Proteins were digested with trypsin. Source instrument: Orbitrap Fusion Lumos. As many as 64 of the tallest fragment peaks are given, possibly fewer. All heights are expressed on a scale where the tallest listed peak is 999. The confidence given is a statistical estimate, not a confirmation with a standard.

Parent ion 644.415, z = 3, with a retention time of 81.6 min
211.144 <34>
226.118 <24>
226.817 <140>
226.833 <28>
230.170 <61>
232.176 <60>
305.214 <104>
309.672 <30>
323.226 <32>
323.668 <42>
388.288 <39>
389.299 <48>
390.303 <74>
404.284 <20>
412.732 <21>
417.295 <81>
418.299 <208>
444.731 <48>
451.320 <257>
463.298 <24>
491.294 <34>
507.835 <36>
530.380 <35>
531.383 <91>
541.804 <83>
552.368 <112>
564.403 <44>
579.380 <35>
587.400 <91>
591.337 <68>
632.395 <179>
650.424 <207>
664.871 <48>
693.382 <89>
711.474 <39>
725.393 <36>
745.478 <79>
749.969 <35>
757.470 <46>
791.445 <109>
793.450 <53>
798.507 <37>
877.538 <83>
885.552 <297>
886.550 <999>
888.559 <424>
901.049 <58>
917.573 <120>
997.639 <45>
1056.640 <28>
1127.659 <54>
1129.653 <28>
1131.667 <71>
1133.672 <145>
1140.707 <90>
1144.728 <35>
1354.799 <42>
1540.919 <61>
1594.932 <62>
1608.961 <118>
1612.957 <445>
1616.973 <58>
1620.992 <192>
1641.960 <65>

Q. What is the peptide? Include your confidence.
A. (tmtpro)-IVDLLRPQLQK(tmtpro) - secure

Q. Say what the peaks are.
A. intact tag (305.214), a1 (390.303), b1 (418.299), y1 (451.320), b6^2 (507.835), y2 (579.380), b3 (632.395), y8^2 (650.424), b4 (745.478), y10^2 (757.470), y5 (917.573), b6-NH3 (997.639), y6-NH3 (1056.640)

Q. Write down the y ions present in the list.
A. y1, y2, y5, y8 and y10.